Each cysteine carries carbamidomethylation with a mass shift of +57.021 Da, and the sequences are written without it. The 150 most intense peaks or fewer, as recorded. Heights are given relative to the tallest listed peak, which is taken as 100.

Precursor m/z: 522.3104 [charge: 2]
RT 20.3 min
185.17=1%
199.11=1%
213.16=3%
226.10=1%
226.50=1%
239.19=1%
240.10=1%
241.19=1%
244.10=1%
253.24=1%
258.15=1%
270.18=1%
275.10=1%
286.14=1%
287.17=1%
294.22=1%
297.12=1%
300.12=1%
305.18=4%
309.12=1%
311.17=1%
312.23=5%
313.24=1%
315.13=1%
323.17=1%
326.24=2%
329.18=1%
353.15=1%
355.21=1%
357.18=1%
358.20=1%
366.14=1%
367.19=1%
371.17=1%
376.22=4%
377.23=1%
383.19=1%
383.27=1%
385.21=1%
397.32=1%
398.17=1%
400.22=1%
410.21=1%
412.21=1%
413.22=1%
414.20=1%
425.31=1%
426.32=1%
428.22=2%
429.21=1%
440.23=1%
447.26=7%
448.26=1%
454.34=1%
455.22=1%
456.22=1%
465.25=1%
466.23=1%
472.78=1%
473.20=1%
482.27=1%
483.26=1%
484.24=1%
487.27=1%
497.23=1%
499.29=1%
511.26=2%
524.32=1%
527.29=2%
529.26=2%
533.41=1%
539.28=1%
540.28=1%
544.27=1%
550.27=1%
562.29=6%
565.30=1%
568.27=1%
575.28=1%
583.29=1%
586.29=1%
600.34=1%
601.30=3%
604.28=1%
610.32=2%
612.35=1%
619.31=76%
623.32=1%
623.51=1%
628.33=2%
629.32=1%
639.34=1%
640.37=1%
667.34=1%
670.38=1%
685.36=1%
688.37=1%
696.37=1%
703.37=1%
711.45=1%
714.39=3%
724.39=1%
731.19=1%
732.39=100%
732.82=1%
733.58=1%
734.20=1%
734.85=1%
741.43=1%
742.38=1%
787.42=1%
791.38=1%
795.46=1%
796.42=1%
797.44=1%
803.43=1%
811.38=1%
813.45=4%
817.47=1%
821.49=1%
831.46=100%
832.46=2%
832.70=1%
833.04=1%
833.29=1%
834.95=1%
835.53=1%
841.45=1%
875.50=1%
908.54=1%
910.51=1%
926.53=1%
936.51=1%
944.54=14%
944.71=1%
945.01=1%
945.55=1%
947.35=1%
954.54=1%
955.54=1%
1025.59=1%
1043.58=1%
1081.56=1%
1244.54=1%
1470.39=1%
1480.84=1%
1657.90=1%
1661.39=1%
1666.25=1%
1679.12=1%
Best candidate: VLVLGDAATGK (99%)
Elemental formula: C46H82N12O15
Monoisotopic mass: 1042.6023 Da
Measured neutral mass: 1042.606 Da
Fragment annotation: 213.16 [b2], 270.18 [int(VLG)], 286.14 [int(LGD)], 287.17 [y3-H2O], 294.22 [b3-H2O], 305.18 [y3], 312.23 [b3], 315.13 [int(GDAA)], 357.18 [int(LGDA)], 376.22 [y4], 377.23 [y4 13C], 383.27 [int(LVLG)], 385.21 [int(VLGD)], 397.32 [a4], 425.31 [b4], 426.32 [b4 13C], 447.26 [y5], 448.26 [y5 13C], 472.78 [y10++], 562.29 [y6], 601.30 [y7-H2O], 619.31 [y7], 714.39 [y8-H2O], 732.39 [y8], 813.45 [y9-H2O], 831.46 [y9], 832.46 [y9 13C], 926.53 [y10-H2O], 944.54 [y10], 945.55 [y10 13C]

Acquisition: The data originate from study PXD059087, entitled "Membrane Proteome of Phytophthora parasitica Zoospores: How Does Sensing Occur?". The specimen is from Phytophthora nicotianae. Sample details: material: zoospore flagella membrane fraction; time: zoospore stage; medium: V8 liquid medium, then 2% water agar for 7 days, zoospores released in water; extract: membrane-enriched (Mem-PER), SDS-PAGE gel band in-gel tryptic digest. Peptides were produced with trypsin as the protease. Instrument = timsTOF Pro.